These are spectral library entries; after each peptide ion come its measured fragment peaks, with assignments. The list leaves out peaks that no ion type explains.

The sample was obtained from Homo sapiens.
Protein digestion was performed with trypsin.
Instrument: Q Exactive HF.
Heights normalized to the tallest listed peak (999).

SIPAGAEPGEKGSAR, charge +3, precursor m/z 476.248
102.0554	100	imm E
141.1020	536	internal PA-CO
155.0817	77	internal PG
169.0969	163	internal PA
173.1288	884	a2
175.1195	468	y1
201.1227	77	b2
226.1179	92	internal PAG
297.1557	111	internal PAGA
390.2096	152	y4
401.2143	999	y8^2
409.5400	281	y13^3
426.1962	84	internal PAGAE
456.7318	118	y9-H2O^2
518.3068	122	y5
529.7651	389	y11^2
565.2817	581	y12^2
704.3678	104	y7
801.4199	818	y8
Probability correct: 0.99

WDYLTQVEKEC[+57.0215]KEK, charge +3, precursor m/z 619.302
129.1025	694	y1-H2O
130.0654	420	y2-NH3^2
130.0871	81	y1-NH3
136.0757	564	imm Y
147.1128	393	y1
159.0918	999	imm W
258.1446	143	y2-H2O
302.1144	185	b2
564.2761	107	y4
580.7800	91	y9-NH3^2
639.8250	253	y10^2
696.3597	140	y11^2
777.8901	83	y12^2
778.3847	93	y12^2+i
821.4062	93	y6
835.4044	124	y13^2
950.4649	95	y7
1049.5107	91	y8
1160.5364	89	y9-NH3
Probability correct: 0.99